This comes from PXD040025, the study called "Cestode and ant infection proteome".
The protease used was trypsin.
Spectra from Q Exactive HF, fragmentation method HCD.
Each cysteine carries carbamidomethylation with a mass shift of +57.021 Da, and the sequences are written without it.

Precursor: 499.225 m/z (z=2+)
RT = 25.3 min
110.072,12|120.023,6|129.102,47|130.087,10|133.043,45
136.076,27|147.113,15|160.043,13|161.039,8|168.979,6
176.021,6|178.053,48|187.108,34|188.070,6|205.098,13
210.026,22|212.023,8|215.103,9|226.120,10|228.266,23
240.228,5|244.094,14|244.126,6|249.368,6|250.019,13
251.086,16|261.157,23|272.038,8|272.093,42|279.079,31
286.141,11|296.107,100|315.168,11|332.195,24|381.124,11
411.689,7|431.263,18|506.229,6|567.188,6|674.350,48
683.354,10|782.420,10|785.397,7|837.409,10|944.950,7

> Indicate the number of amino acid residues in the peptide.
The peptide is 9 residues long.

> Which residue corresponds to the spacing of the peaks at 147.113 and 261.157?
The residue mass of asparagine (N) is 114.043, which matches the gap of 114.044.

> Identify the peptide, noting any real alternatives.
CYGADVANK
Confidence in the match: firm

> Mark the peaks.
296.11: a2 | 674.35: y7 | 129.10: y1-H2O | 133.04: a1 | 187.11: int(DV-CO) | 136.08: imm. Y | 332.20: y3 | 261.16: y2 | 431.26: y4 | 147.11: y1 | 244.09: int(GAD) | 381.12: b3 | 315.17: y3-NH3 | 286.14: int(ADV) | 130.09: y1-NH3 | 837.41: y8 | 215.10: int(DV) | 567.19: b5